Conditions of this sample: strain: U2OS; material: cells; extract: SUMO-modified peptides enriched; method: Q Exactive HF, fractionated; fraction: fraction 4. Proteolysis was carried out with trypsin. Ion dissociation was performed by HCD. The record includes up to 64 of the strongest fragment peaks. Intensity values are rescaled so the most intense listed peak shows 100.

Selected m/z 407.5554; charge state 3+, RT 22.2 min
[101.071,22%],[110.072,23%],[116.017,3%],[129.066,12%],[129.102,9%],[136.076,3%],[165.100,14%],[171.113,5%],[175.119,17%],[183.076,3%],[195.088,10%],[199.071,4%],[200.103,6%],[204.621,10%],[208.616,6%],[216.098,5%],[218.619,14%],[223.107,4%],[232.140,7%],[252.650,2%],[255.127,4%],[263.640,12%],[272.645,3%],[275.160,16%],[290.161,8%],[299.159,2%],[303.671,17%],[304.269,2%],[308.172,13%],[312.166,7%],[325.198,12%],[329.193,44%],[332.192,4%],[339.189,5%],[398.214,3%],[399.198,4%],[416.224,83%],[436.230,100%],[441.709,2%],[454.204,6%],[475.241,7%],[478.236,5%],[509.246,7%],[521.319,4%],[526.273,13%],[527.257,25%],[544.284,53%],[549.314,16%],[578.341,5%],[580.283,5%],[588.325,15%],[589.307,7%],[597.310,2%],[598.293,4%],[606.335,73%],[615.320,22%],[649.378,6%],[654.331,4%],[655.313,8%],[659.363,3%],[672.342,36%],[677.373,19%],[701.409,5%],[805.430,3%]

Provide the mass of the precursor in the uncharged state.
The calculation (m/z − 1.00728) × 3 returns 1219.644 Da.

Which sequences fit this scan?
HGLQLGAQSPGR
Match confidence: confident
Other contenders: n/a

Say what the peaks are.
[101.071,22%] [imm. Q],[110.072,23%] [imm. H],[116.017,3%] [unassigned],[129.066,12%] [GA internal],[129.102,9%] [unassigned],[136.076,3%] [unassigned],[165.100,14%] [y3++],[171.113,5%] [GL internal],[175.119,17%] [y1],[183.076,3%] [unassigned],[195.088,10%] [b2],[199.071,4%] [unassigned],[200.103,6%] [y4-NH3++],[204.621,10%] [unassigned],[208.616,6%] [y4++],[216.098,5%] [QS internal],[218.619,14%] [b4++],[223.107,4%] [unassigned],[232.140,7%] [y2],[252.650,2%] [unassigned],[255.127,4%] [unassigned],[263.640,12%] [y5-H2O++],[272.645,3%] [y5++],[275.160,16%] [b5++],[290.161,8%] [b3-H2O],[299.159,2%] [y6-H2O++],[303.671,17%] [b6++],[304.269,2%] [unassigned],[308.172,13%] [b3],[312.166,7%] [y3-NH3],[325.198,12%] [unassigned],[329.193,44%] [y3],[332.192,4%] [unassigned],[339.189,5%] [b7++],[398.214,3%] [y4-H2O],[399.198,4%] [y4-NH3],[416.224,83%] [y4],[436.230,100%] [b4],[441.709,2%] [unassigned],[454.204,6%] [unassigned],[475.241,7%] [unassigned],[478.236,5%] [unassigned],[509.246,7%] [unassigned],[521.319,4%] [a5],[526.273,13%] [y5-H2O],[527.257,25%] [y5-NH3],[544.284,53%] [y5],[549.314,16%] [b5],[578.341,5%] [a6],[580.283,5%] [unassigned],[588.325,15%] [b6-H2O],[589.307,7%] [b6-NH3],[597.310,2%] [y6-H2O],[598.293,4%] [y6-NH3],[606.335,73%] [b6],[615.320,22%] [y6],[649.378,6%] [a7],[654.331,4%] [y7-H2O],[655.313,8%] [y7-NH3],[659.363,3%] [b7-H2O],[672.342,36%] [y7],[677.373,19%] [b7],[701.409,5%] [unassigned],[805.430,3%] [b8]

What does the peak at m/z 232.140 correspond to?
m/z: 232.140 | Ion: y2 | Description: the last 2 residues (GR), charge 1+